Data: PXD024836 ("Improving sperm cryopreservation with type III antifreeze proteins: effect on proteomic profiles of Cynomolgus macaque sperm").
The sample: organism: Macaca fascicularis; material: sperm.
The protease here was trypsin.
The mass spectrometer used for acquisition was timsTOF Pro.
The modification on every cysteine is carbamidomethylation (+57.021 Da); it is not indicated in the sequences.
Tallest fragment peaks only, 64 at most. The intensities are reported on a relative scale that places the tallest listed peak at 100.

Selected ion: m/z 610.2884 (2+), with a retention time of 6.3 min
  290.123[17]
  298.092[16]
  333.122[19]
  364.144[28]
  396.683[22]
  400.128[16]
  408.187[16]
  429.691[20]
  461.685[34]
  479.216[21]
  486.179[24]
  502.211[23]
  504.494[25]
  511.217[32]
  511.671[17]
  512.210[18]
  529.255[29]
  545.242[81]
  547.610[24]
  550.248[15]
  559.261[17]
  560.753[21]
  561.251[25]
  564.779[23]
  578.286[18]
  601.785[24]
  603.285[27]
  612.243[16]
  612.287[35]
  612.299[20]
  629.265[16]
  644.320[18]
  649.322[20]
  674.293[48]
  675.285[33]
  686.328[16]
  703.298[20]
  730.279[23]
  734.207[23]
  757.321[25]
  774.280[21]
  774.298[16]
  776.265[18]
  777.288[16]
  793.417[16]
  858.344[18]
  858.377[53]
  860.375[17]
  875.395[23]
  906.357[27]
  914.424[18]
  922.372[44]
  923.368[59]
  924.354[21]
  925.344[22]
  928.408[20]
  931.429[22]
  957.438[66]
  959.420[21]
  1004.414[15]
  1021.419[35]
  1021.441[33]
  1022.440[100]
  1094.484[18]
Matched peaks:
- 408.187: y3 +CTK
- 545.242: y4 +H
- 674.293: y5 +E
- 922.372: y7 +TM(+15.99)
- 461.685: y7(2+)
- 1021.441: y8 +V
- 511.217: y8(2+)
- 560.753: y9(2+) +V
- 757.321: y6-CH4SO
- 957.438: y8-CH4SO
- 1004.414: y8-NH3
- 502.211: y8-H2O(2+)
- 578.286: prec-CH4SO(2+)
- 601.785: prec-NH3(2+)
- 561.251: y9(2+) iso1
Interpretation: VVVTM(+15.99)EHCTK (0.99)
Mods: oxidation on M5; Chemical formula: C50H86N14O17S2; Matched intensity: 30%; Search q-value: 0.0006; Neutral mass: 1218.562 Da; Order not shown by the fragments: T4-M5, C8-K10